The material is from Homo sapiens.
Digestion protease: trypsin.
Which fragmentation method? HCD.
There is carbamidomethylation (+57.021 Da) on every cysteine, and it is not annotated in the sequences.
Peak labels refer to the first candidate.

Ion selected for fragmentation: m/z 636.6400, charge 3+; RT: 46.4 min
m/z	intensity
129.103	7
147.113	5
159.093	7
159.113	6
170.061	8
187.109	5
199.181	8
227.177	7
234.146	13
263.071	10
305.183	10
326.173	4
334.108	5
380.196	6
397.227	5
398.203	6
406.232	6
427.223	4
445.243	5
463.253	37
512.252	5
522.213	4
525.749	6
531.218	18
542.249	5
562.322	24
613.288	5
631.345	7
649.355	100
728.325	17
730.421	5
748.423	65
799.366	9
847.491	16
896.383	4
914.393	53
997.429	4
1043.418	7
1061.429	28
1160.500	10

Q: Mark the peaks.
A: 147.113 [y(1)] | 234.146 [y(2)] | 305.183 [y(3)] | 406.232 [y(4)] | 463.253 [y(5)] | 562.322 [y(6)] | 649.355 [y(7)] | 748.423 [y(8)] | 847.491 [y(9)] | 397.227 [b(3)] | 512.252 [b(4)] | 728.325 [b(6)] | 799.366 [b(7)] | 914.393 [b(8)] | 1061.429 [b(9)] | 1160.500 [b(10)] | 129.103 [y(1)-H2O] | 445.243 [y(5)-H2O] | 631.345 [y(7)-H2O] | 896.383 [b(8)-H2O] | 997.429 [b(9)-CH4SO] | 1043.418 [b(9)-H2O] | 159.113 [VS-CO internal] | 187.109 [VS internal] | 263.071 [DM[+15.9949] internal] | 326.173 [PLD internal] | 334.108 [ADM[+15.9949] internal] | 427.223 [PLDT internal] | 542.249 [PLDTD internal] | 613.288 [PLDTDA internal] | 159.093 [imm(W)]

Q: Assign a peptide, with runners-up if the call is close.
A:
1. WPLDTDADM[+15.9949]VVSVGTASK [0.85]
2. PWLDTDADM[+15.9949]VVSVGTASK [0.05]
Two adjacent residues could be the other way round.

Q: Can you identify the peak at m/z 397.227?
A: The m/z 397.227 peak is b(3), meaning the first 3 residues (WPL), charge 1+.